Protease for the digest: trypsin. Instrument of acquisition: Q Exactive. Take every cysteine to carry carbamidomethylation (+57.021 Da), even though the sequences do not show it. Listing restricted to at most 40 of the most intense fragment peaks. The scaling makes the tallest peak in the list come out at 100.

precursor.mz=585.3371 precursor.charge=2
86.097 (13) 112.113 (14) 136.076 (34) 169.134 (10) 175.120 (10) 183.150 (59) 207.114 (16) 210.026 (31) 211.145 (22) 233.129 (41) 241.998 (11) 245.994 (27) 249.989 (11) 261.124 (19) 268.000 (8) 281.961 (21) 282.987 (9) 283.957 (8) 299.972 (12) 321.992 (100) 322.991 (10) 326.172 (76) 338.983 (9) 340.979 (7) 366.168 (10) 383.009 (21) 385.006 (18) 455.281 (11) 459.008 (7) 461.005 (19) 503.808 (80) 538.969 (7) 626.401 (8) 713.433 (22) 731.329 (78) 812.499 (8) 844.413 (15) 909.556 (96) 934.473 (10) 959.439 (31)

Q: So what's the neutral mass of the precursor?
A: 1168.660 Da. Working: subtract the proton mass 1.00728 from the m/z, then multiply by 2.

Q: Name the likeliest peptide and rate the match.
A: YPPVSGIAPLR 0.99

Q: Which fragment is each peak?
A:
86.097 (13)[imm(L/I)] 112.113 (14)[?] 136.076 (34)[imm(Y)] 169.134 (10)[?] 175.120 (10)[y(1)] 183.150 (59)[?] 207.114 (16)[?] 210.026 (31)[?] 211.145 (22)[?] 233.129 (41)[a(2)] 241.998 (11)[?] 245.994 (27)[?] 249.989 (11)[?] 261.124 (19)[b(2)] 268.000 (8)[?] 281.961 (21)[?] 282.987 (9)[?] 283.957 (8)[?] 299.972 (12)[?] 321.992 (100)[?] 322.991 (10)[?] 326.172 (76)[?] 338.983 (9)[?] 340.979 (7)[?] 366.168 (10)[?] 383.009 (21)[?] 385.006 (18)[?] 455.281 (11)[y(9)^2] 459.008 (7)[?] 461.005 (19)[?] 503.808 (80)[y(10)^2] 538.969 (7)[?] 626.401 (8)[y(6)] 713.433 (22)[y(7)] 731.329 (78)[?] 812.499 (8)[y(8)] 844.413 (15)[?] 909.556 (96)[y(9)] 934.473 (10)[?] 959.439 (31)[?]

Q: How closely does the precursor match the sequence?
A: The mass error is -0.7 ppm, as the calculated m/z is 585.3375.

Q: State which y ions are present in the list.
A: y1, y6, y7, y8, y9 and y10.

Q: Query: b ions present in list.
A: b2.

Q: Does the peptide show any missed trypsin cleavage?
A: No missed sites.